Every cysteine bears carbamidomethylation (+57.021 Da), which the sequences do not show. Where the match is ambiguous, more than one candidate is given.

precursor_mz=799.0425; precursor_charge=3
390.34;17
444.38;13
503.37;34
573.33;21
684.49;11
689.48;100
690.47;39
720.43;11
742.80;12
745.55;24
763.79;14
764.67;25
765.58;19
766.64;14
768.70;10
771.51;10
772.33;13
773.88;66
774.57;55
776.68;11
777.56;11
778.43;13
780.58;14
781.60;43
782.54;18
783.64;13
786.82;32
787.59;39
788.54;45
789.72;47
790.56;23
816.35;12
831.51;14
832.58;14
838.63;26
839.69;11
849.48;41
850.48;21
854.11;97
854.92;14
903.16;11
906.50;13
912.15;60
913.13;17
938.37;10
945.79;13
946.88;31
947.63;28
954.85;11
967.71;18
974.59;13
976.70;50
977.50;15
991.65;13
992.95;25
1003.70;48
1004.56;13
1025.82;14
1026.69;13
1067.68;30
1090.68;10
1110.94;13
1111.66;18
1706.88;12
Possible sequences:
1. GSSLVEFEGPSDESWVWLQSR (99%)
Theoretical neutral mass: 2394.1128 Da
Matched intensity: 57%
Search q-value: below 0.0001
Observed mass: 2394.106 Da
Peak annotations: y3 at 390.34 | b5 at 444.38 | y4 at 503.37 | b6 at 573.33 | y5 at 689.48 | y5 iso1 at 690.47 | b7 at 720.43 | y12^2+ at 745.55 | y6-NH3 at 771.51 | y13^2+ at 773.88 | y6 at 788.54 | b8-H2O at 831.51 | y14^2+ at 838.63 | b8 at 849.48 | b8 iso1 at 850.48 | b16^2+ at 854.11 | y15-H2O^2+ at 903.16 | b9 at 906.50 | y15^2+ at 912.15 | b17^2+ at 946.88 | y16-H2O^2+ at 967.71 | y7 at 974.59 | y16^2+ at 976.70 | b18^2+ at 1003.70 | b19^2+ at 1067.68 | b11 at 1090.68 | b20^2+ at 1110.94 | b16 at 1706.88

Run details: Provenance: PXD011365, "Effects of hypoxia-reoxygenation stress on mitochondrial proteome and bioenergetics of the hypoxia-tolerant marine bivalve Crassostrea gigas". The specimen is from Magallana gigas. Experimental condition: material: gill mitochondria; extract: phosphoprotein-enriched mitochondrial proteins. Digestion enzyme: trypsin. Fragment m/z values are accurate only to about 0.5.